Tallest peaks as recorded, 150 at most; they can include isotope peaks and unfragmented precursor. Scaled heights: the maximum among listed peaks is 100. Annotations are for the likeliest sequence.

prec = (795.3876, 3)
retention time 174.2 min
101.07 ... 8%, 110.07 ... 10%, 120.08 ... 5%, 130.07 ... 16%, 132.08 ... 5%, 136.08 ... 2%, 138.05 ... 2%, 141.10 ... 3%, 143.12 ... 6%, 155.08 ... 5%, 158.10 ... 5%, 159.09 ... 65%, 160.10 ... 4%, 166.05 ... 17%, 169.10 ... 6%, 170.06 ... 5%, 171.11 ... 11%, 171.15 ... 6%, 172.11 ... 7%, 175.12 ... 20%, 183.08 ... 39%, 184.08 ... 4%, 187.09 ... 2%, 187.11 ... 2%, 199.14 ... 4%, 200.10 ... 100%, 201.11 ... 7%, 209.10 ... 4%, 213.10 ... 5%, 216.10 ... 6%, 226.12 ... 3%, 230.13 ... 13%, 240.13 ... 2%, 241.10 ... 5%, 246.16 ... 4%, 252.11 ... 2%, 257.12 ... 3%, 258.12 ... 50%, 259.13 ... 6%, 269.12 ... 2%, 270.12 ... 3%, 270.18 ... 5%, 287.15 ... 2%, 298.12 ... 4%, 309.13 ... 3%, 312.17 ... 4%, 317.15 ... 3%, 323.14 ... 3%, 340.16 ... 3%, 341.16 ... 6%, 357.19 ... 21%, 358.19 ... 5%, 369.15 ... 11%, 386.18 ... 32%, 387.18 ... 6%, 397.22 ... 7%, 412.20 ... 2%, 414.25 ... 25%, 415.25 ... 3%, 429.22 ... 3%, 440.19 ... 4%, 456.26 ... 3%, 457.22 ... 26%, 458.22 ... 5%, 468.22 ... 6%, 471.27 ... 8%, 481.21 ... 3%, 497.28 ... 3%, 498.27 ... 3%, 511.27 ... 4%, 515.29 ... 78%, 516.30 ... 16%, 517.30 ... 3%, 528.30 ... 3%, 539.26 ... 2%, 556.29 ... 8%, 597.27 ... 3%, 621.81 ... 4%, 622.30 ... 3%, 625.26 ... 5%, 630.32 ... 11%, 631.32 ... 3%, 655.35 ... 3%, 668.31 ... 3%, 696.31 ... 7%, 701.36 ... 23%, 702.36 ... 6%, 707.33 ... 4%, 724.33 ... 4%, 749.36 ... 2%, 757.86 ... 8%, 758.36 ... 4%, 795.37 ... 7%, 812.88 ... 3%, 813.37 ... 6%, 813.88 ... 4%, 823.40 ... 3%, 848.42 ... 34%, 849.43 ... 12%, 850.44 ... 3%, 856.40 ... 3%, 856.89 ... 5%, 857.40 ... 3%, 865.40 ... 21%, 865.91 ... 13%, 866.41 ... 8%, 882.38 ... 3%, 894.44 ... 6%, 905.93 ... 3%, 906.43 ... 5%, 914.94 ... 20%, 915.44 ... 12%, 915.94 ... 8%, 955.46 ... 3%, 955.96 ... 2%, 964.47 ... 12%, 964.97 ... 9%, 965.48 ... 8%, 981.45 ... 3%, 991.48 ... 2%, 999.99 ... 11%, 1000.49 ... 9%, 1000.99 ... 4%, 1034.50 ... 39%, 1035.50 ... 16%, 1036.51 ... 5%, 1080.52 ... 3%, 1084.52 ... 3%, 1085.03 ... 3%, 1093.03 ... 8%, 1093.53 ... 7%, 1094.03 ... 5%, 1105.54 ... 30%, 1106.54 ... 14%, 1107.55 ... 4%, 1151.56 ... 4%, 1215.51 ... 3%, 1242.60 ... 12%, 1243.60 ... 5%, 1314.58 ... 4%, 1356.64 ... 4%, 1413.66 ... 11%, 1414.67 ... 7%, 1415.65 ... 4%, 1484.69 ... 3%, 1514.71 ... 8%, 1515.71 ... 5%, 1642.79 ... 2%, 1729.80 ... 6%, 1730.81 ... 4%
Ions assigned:
| m/z | ion |
|---|---|
| 101.07 | immonium Q |
| 110.07 | immonium H |
| 120.08 | immonium F |
| 141.10 | internal-PA-CO |
| 143.12 | internal-AV-CO |
| 159.09 | immonium W |
| 160.10 | immonium W M+1 |
| 169.10 | internal-PA |
| 171.11 | internal-AV |
| 171.15 | internal-VV-CO |
| 172.11 | a2 |
| 175.12 | y1 |
| 183.08 | b2-NH3 |
| 184.08 | b2-NH3 M+1 |
| 187.11 | internal-VS |
| 199.14 | internal-VV |
| 200.10 | b2 |
| 201.11 | b2 M+1 |
| 209.10 | internal-HA |
| 216.10 | internal-SQ |
| 230.13 | internal-WA-CO |
| 240.13 | internal-PAA |
| 246.16 | y2 |
| 258.12 | internal-WA |
| 259.13 | internal-WA M+1 |
| 270.18 | internal-AVV |
| 309.13 | internal-GNH |
| 317.15 | internal-SQT |
| 323.14 | internal-NHA |
| 357.19 | internal-WAV |
| 358.19 | internal-WAV M+1 |
| 369.15 | b3-NH3 |
| 386.18 | b3 |
| 387.18 | b3 M+1 |
| 397.22 | y4-NH3 |
| 414.25 | y4 |
| 415.25 | y4 M+1 |
| 429.22 | a4 |
| 440.19 | b4-NH3 |
| 456.26 | internal-WAVV |
| 457.22 | b4 |
| 458.22 | b4 M+1 |
| 497.28 | y5-H2O |
| 498.27 | y5-NH3 |
| 515.29 | y5 |
| 516.30 | y5 M+1 |
| 517.30 | y5 M+2 |
| 528.30 | a5 |
| 539.26 | b5-NH3 |
| 556.29 | b5 |
| 621.81 | y11++ |
| 622.30 | y11++ M+1 |
| 630.32 | y6 |
| 631.32 | y6 M+1 |
| 655.35 | b6 |
| 701.36 | y7 |
| 702.36 | y7 M+1 |
| 707.33 | y13++ |
| 757.86 | y14++ |
| 758.36 | y14++ M+1 |
| 812.88 | y15-H2O++ |
| 813.37 | y15-NH3++ |
| 813.88 | y15-NH3++ M+1 |
| 848.42 | y8 |
| 849.43 | y8 M+1 |
| 856.40 | y16-H2O++ |
| 856.89 | y16-NH3++ |
| 857.40 | y16-NH3++ M+1 |
| 865.40 | y16++ |
| 865.91 | y16++ M+1 |
| 866.41 | y16++ M+2 |
| 905.93 | y17-H2O++ |
| 906.43 | y17-NH3++ |
| 914.94 | y17++ |
| 915.44 | y17++ M+1 |
| 915.94 | y17++ M+2 |
| 955.46 | y18-H2O++ |
| 955.96 | y18-H2O++ M+1 |
| 964.47 | y18++ |
| 964.97 | y18++ M+1 |
| 965.48 | y18++ M+2 |
| 991.48 | y19-NH3++ |
| 999.99 | y19++ |
| 1000.49 | y19++ M+1 |
| 1000.99 | y19++ M+2 |
| 1034.50 | y9 |
| 1035.50 | y9 M+1 |
| 1036.51 | y9 M+2 |
| 1084.52 | y20-NH3++ |
| 1085.03 | y20-NH3++ M+1 |
| 1093.03 | y20++ |
| 1093.53 | y20++ M+1 |
| 1094.03 | y20++ M+2 |
| 1105.54 | y10 |
| 1106.54 | y10 M+1 |
| 1107.55 | y10 M+2 |
| 1242.60 | y11 |
| 1243.60 | y11 M+1 |
| 1356.64 | y12 |
| 1413.66 | y13 |
| 1414.67 | y13 M+1 |
| 1514.71 | y14 |
| 1515.71 | y14 M+1 |
| 1729.80 | y16 |
| 1730.81 | y16 M+1 |
Rank 1: AQWAVVSQTGNHAWFADTPAAR
ID confidence: secure, 99%
Runners-up: none
Monoisotopic mass: 2383.1458 Da | Precursor mass error: -2.0 ppm | Matched intensity: 85% | Cleavages seen: 18 of 21 | Taxon: Bordetella bronchiseptica | Observed mass: 2383.141 Da | Order not fixed by the main ion series: A1-Q2, S7-Q8, P19-A20

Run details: The sample is from Bordetella bronchiseptica. Experimental condition: material: cells; medium: Stainer-Scholte medium. enzyme=trypsin. Spectrometer: Q Exactive.